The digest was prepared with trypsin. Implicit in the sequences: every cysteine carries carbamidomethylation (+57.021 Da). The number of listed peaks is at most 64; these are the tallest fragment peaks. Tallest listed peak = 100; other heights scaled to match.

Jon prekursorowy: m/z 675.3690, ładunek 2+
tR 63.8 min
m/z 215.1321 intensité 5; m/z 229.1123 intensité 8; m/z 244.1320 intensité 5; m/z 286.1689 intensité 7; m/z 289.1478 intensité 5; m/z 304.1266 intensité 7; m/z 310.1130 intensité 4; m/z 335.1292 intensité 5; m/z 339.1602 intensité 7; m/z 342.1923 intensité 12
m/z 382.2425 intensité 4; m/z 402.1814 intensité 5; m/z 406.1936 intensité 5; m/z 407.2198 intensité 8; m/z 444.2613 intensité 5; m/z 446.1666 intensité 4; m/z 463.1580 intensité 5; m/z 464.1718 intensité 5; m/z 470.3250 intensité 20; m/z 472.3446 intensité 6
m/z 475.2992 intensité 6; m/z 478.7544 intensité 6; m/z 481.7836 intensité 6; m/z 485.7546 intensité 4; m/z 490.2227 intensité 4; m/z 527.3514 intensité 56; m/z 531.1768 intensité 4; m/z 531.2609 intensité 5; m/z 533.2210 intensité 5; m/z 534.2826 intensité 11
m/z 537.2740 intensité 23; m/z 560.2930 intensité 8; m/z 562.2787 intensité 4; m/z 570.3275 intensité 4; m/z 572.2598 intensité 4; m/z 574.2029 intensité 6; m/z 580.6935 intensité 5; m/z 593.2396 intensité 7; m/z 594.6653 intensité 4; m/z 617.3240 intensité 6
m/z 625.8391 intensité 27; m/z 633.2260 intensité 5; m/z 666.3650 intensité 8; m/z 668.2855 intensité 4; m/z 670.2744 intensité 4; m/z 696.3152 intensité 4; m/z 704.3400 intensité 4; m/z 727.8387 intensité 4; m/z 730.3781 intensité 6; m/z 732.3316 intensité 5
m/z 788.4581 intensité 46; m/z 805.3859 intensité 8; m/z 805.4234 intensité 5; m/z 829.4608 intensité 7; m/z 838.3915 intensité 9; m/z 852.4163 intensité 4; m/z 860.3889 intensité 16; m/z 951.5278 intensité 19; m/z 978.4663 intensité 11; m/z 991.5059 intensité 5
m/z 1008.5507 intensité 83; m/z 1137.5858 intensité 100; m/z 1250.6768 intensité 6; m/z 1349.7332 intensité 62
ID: VLEGYNFGPLLK
Assignment confidence: 0.99
PTMs: none; Backbone bonds with an ion: 7 of 11; Neutral mass: 1348.723 Da
Assigned peaks: 470.3250 is y_4+, 527.3514 is y_5+, 788.4581 is y_7+, 951.5278 is y_8+, 1008.5507 is y_9+, 1137.5858 is y_10+, 1250.6768 is y_11+, 625.8391 is y_11++, 562.2787 is b_5+, 991.5059 is y_9-NH3+, 560.2930 is y_10-H2O++, 617.3240 is y_11-NH3++, 805.3859 is b_7-H2O+, 666.3650 is parent-H2O++, 1349.7332 is parent+, 464.1718 is int. EGYN